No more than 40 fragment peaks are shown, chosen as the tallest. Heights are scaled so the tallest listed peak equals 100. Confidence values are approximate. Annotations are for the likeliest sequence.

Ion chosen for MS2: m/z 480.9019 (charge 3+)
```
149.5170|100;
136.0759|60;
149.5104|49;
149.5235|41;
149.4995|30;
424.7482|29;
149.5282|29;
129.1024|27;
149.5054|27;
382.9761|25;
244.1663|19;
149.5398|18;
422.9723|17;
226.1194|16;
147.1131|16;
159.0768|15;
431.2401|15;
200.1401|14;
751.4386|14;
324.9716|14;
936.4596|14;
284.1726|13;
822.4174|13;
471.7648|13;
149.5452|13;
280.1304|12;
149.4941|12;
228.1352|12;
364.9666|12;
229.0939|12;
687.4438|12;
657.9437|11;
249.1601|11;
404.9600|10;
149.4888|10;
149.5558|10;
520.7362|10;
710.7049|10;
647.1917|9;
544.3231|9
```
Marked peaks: 147.1131 = y(1) | 284.1726 = y(2) | 431.2401 = y(3) | 544.3231 = y(4) | 822.4174 = y(6) | 936.4596 = y(7) | 229.0939 = b(2) | 129.1024 = y(1)-H2O | 136.0759 = immonium Y
Candidates:
#1 NNIYNDYIFHK - 99%
Chemical formula: C67H93N17O19; Calculated mass: 1439.6834 Da; Bonds covered: 7 of 10; Protein match: Nucleoporin NUP313 (PBANKA_1310200, A0A509ARI8); Residues whose order the peaks leave open: I3-Y4, D6-Y7

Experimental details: The sample was taken from Plasmodium berghei ANKA. The study examines how the cGMP-dependent protein kinase PKG controls calcium signals in malaria parasites through its partner protein ICM1. Phosphoproteomic analysis in Plasmodium berghei gametocytes maps a densely phosphorylated ICM1 region whose phosphorylation depends on PKG activity. Conditions of this sample: strain: ANKA. The proteins were cleaved with trypsin. Tandem mass spectra were obtained on Orbitrap Fusion Lumos.